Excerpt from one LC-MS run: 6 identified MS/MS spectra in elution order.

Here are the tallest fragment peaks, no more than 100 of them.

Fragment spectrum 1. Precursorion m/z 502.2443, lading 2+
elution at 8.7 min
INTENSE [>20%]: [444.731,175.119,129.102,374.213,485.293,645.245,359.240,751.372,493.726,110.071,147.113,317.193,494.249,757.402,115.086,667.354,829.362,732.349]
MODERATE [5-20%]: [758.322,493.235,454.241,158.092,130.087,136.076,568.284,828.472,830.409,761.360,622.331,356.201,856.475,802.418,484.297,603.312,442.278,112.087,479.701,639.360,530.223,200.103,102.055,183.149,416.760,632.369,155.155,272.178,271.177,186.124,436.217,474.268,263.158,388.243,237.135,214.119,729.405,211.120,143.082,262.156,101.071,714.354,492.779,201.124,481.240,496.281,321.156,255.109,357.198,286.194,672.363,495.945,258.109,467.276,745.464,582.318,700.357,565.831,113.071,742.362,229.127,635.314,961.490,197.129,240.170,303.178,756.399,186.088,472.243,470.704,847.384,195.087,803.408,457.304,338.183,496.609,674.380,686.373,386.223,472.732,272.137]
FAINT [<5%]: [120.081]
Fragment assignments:
| m/z | ion |
|---|---|
| 175.12 | y1+ +R |
| 359.24 | y3+ +LA |
| 474.27 | y4+ +D |
| 603.31 | y5+ +E |
| 732.35 | y6+ +E |
| 444.73 | y7++ +R |
| 272.14 | b2+ +DR |
| 530.22 | b4+ +EE |
| 645.25 | b5+ +D |
| 758.32 | b6+ +L |
| 829.36 | b7+ +A |
| 158.09 | y1-NH3+ |
| 229.13 | y2-NH3+ |
| 714.35 | y6-H2O+ |
| 436.22 | y7-NH3++ |
| 255.11 | b2-NH3+ |
| 493.24 | parent-H2O++ |
| 493.73 | parent-NH3++ |
| 102.06 | imm E |
| 112.09 | imm R-NH3 |
Peptide: DREEDLAR, probability 0.99

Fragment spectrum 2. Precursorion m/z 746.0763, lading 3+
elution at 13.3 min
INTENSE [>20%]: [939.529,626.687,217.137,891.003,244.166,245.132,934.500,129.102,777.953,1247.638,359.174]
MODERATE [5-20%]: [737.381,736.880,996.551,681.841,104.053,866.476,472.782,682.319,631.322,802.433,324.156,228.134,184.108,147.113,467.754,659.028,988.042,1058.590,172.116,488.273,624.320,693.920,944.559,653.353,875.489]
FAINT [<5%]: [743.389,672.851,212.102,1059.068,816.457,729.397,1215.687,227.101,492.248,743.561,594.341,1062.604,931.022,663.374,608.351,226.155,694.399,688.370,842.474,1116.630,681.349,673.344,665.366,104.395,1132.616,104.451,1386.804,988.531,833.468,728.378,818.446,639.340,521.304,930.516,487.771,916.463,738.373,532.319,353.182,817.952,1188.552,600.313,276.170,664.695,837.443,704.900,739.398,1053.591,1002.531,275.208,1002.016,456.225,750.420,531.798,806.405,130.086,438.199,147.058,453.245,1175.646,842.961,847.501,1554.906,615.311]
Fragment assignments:
| m/z | ion |
|---|---|
| 147.11 | y1+ +K |
| 275.21 | y2+ +K |
| 663.37 | y5+ +PQY |
| 750.42 | y6+ +S |
| 837.44 | y7+ +S |
| 934.50 | y8+ +P |
| 467.75 | y8++ |
| 1062.60 | y9+ +K |
| 531.80 | y9++ |
| 1386.80 | y12+ +PVK |
| 1554.91 | y14+ +PA |
| 777.95 | y14++ |
| 842.47 | y15++ +E |
| 891.00 | y16++ +P |
| 939.53 | y17++ +P |
| 626.69 | y17+++ |
| 996.55 | y18++ +N |
| 245.13 | b2+ +ML |
| 359.17 | b3+ +N |
| 456.23 | b4+ +P |
| 682.32 | b6+ +PE |
| 129.10 | y1-H2O+ |
| 130.09 | y1-NH3+ |
| 833.47 | y15-H2O++ |
| 930.52 | y17-H2O++ |
| 931.02 | y17-NH3++ |
| 988.04 | y18-NH3++ |
| 217.14 | a2+ |
| 184.11 | int NP-CO |
| 212.10 | int NP |
| 226.16 | int KP |
| 227.10 | int PE |
| 228.13 | int LN |
| 324.16 | int PPE |
| 438.20 | int NPPE |
| 492.25 | int PPEPA |
| 104.05 | imm M |
Peptide: MLNPPEPAPVKKPSSPQYKK, probability 0.99

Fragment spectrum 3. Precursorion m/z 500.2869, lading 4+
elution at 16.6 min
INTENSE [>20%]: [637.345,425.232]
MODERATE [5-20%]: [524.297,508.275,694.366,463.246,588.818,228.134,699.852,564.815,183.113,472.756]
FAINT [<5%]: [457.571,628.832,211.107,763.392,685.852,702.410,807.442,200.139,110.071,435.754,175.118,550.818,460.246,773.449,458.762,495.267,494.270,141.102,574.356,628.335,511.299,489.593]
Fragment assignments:
| m/z | ion |
|---|---|
| 574.36 | y5+ |
| 702.41 | y7+ +GA |
| 773.45 | y8+ +A |
| 435.75 | y9++ +P |
| 807.44 | b7+ |
| 472.76 | b8++ +H |
| 508.28 | b9++ +A |
| 564.82 | b10++ +I |
| 110.07 | imm H |
Peptide: TREVLAHHAIPAGANLTVK, probability 0.90

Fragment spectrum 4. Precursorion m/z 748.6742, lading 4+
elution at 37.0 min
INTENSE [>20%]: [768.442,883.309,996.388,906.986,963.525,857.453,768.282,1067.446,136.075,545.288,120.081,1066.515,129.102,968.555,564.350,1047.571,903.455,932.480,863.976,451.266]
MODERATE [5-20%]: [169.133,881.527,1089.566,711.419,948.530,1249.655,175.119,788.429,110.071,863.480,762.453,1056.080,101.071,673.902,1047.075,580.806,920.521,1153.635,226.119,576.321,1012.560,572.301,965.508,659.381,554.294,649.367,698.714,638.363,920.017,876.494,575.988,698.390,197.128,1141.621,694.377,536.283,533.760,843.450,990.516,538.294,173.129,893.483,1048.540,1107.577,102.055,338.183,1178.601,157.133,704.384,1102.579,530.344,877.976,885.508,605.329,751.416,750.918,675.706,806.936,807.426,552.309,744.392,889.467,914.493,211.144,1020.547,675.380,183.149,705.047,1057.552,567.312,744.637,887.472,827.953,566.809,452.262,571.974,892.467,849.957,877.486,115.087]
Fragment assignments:
| m/z | ion |
|---|---|
| 175.12 | y1+ +R |
| 338.18 | y2+ +Y |
| 451.27 | y3+ +L |
| 564.35 | y4+ +I |
| 711.42 | y5+ +F |
| 768.44 | y6+ +G |
| 881.53 | y7+ +L |
| 968.56 | y8+ +S |
| 1153.64 | y10+ +GQ |
| 211.14 | b2+ +LP |
| 827.95 | b14++ |
| 552.31 | b14+++ |
| 863.48 | b15++ +A |
| 575.99 | b15+++ |
| 920.02 | b16++ +L |
| 948.53 | b17++ +G |
| 1012.56 | b18++ +Q |
| 675.38 | b18+++ |
| 1056.08 | b19++ +S |
| 704.38 | b19+++ |
| 885.51 | b24+++ |
| 751.42 | y6-NH3+ |
| 1047.08 | b19-H2O++ |
| 1047.57 | b19-NH3++ |
| 183.15 | a2+ |
| 101.07 | imm Q |
| 102.06 | imm E |
| 110.07 | imm H |
| 120.08 | imm F |
| 136.08 | imm Y |
| 576.32 | b15+++ isotope |
| 863.98 | b15++ isotope |
| 920.52 | b16++ isotope |
Peptide: LPQPVIRKEPVHMEALGQSLGFILYR, probability 0.99

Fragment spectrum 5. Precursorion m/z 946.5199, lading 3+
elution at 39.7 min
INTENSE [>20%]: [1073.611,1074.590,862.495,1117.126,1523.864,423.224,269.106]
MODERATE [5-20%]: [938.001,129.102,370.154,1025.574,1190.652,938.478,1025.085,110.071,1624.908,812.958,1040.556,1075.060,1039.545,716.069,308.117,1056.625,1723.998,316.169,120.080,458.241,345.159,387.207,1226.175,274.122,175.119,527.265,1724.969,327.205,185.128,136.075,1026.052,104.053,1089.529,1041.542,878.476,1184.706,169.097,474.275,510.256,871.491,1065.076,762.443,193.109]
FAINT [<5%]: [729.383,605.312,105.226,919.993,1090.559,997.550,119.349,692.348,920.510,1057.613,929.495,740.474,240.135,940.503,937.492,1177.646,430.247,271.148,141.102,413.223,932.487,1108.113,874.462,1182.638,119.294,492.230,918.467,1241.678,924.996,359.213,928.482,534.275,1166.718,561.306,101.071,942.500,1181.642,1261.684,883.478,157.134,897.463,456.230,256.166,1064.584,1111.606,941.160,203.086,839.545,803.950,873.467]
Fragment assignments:
| m/z | ion |
|---|---|
| 175.12 | y1+ +R |
| 1056.63 | y10+ |
| 1184.71 | y11+ +K |
| 1724.00 | y17+ |
| 862.50 | y17++ |
| 1025.09 | y20++ +PLD |
| 1073.61 | y21++ +P |
| 1117.13 | y22++ +S |
| 1190.65 | y23++ +F |
| 1226.18 | y24++ +A |
| 1261.68 | y25++ +A |
| 185.13 | b2+ +LA |
| 316.17 | b3+ +M |
| 387.21 | b4+ +A |
| 458.24 | b5+ +A |
| 605.31 | b6+ +F |
| 692.35 | b7+ +S |
| 919.99 | b19++ |
| 1111.61 | b23++ |
| 1166.72 | y11-H2O+ |
| 1064.58 | y21-H2O++ |
| 1065.08 | y21-NH3++ |
| 1108.11 | y22-H2O++ |
| 1181.64 | y23-H2O++ |
| 157.13 | a2+ |
| 359.21 | a4+ |
| 430.25 | a5+ |
| 940.50 | parent-H2O+++ |
| 256.17 | int AAL |
| 274.12 | int AMA |
| 345.16 | int AMAA |
| 423.22 | int PPLD |
| 101.07 | imm Q |
| 104.05 | imm M |
| 120.08 | imm F |
Peptide: LAMAAFSPPLDPAGNTVKGQAALQSIIR, probability 0.90
Likely co-fragmented peptide: HMTPMEEVVVLLNKPR [z=2] - b2+ 269.11, b3+ 370.15, y6+ 740.47, y7+ 839.55, y13+ 1523.86, y14+ 1624.91

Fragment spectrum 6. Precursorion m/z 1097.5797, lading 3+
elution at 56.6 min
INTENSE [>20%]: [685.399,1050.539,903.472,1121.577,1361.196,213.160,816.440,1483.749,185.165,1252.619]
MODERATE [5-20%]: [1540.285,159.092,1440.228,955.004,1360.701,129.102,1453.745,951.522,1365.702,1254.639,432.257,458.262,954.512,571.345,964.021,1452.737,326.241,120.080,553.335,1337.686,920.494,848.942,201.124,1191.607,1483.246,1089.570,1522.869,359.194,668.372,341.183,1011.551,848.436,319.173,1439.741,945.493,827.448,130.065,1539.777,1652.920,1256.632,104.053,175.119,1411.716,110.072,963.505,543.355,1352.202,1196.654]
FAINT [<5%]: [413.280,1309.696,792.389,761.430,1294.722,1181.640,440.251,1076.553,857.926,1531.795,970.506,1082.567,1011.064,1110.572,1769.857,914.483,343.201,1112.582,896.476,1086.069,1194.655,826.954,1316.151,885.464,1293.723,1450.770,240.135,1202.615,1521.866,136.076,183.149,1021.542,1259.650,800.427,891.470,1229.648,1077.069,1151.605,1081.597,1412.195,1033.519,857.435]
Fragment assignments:
| m/z | ion |
|---|---|
| 175.12 | y1+ +R |
| 319.17 | y3+ +GS |
| 432.26 | y4+ +L |
| 685.40 | y7+ +PGV |
| 343.20 | y7++ |
| 816.44 | y8+ +M |
| 903.47 | y9+ +S |
| 1050.54 | y10+ +F |
| 1121.58 | y11+ +A |
| 1252.62 | y12+ +M |
| 1365.70 | y13+ +L |
| 1452.74 | y14+ +S |
| 1769.86 | y16+ +MW |
| 1360.70 | y24++ |
| 1439.74 | y26++ +GT |
| 1483.25 | y27++ +S |
| 1539.78 | y28++ +L |
| 213.16 | b2+ +LV |
| 326.24 | b3+ +L |
| 413.28 | b4+ +S |
| 571.35 | b6+ +GT |
| 1521.87 | b14+ |
| 761.43 | b14++ |
| 1652.92 | b15+ +M |
| 826.95 | b15++ |
| 963.51 | b17++ +WS |
| 1352.20 | b24++ |
| 668.37 | y7-NH3+ |
| 885.46 | y9-H2O+ |
| 1033.52 | y10-NH3+ |
| 553.34 | b6-H2O+ |
| 954.51 | b17-H2O++ |
| 955.00 | b17-NH3++ |
| 1011.55 | b18-NH3++ |
| 1077.07 | b19-NH3++ |
| 1112.58 | b20-NH3++ |
| 185.17 | a2+ |
| 201.12 | int LS |
| 359.19 | int LSGT |
| 104.05 | imm M |
| 120.08 | imm F |
| 159.09 | imm W |
| 827.45 | b15++ isotope |
| 1453.75 | y14+ isotope |
| 1522.87 | b14+ isotope |
| 1540.29 | y28++ isotope |
Peptide: LVLSGTPIENRLLDMWSLMAFSMPGVLGSR, probability 0.99

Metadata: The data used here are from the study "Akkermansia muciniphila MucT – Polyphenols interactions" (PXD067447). The sample under study is from Akkermansia muciniphila ATCC BAA-835. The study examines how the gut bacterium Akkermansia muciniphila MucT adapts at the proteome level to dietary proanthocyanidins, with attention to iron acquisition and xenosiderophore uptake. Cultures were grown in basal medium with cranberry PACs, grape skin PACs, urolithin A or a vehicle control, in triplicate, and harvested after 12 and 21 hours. Sample conditions: strain: MucT (ATCC BAA-835); material: cells; medium: basal medium; treatment: vehicle control; time: 21 h. Protease for the digest: trypsin. Acquisition details: instrument Orbitrap Exploris 480, fragmentation HCD.